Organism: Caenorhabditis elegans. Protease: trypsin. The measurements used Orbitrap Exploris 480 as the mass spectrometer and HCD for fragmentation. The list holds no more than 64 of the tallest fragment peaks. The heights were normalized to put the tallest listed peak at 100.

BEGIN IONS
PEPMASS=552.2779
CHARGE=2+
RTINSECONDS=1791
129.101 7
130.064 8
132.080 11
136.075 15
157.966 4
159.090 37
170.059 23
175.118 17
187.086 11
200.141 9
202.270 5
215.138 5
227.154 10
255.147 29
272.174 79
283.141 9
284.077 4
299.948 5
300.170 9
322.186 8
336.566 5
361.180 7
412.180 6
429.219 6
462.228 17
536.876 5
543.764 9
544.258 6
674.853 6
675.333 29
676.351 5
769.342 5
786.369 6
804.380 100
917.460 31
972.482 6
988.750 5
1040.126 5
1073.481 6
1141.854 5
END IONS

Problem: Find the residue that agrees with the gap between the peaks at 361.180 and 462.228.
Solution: For a gap of 101.048, the match is threonine (T), with residue mass 101.048.

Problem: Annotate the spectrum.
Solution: 175.118: y1 +R | 361.180: y3 +GE | 462.228: y4 +T | 675.333: y6 +NV | 804.380: y7 +E | 917.460: y8 +I | 300.170: b2 +WI | 429.219: b3 +E | 786.369: y7-H2O | 272.174: a2 | 543.764: precursor-NH3²⁺ | 159.090: immonium W

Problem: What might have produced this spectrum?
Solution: WIENVTGER (99%)

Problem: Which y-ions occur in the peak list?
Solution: y1, y3, y4, y6, y7 and y8.

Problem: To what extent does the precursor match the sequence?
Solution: The deviation from the calculated m/z of 552.2776 is +0.5 ppm.

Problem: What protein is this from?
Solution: Transgelin (cpn-2, O44788), residues 33 to 41.

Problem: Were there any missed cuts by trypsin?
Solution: There are none.